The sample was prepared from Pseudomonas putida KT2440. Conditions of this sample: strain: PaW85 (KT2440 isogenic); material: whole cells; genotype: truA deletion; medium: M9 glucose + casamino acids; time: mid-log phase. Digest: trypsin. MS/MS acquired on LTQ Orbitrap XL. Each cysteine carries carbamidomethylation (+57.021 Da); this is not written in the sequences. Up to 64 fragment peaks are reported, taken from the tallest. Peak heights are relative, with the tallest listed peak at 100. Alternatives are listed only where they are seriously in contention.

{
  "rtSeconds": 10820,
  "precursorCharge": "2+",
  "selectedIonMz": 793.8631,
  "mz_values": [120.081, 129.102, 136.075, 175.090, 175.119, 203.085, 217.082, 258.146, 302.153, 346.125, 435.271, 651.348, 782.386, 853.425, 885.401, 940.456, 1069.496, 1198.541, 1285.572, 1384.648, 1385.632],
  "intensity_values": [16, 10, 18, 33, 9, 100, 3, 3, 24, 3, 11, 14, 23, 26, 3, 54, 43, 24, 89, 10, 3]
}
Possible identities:
* MAVSEESAMTDIFR: 0.99
Calculated mass: 1585.7116 Da
Explained intensity: 94%
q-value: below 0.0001
From protein: Ribonuclease T (rnt, Q88NW8)
Organism: Pseudomonas putida
Neutral mass: 1585.712 Da
Residues whose order the peaks leave open: M1-A2, T10-D11, I12-F13
Peak annotations: 120.081 is imm F | 175.090 is a(2) | 175.119 is y(1) | 203.085 is b(2) | 217.082 is SE internal | 258.146 is AVS internal | 302.153 is b(3) | 346.125 is SEE internal | 435.271 is y(3) | 651.348 is y(5) | 782.386 is y(6) | 853.425 is y(7) | 940.456 is y(8) | 1069.496 is y(9) | 1198.541 is y(10) | 1285.572 is y(11) | 1384.648 is y(12)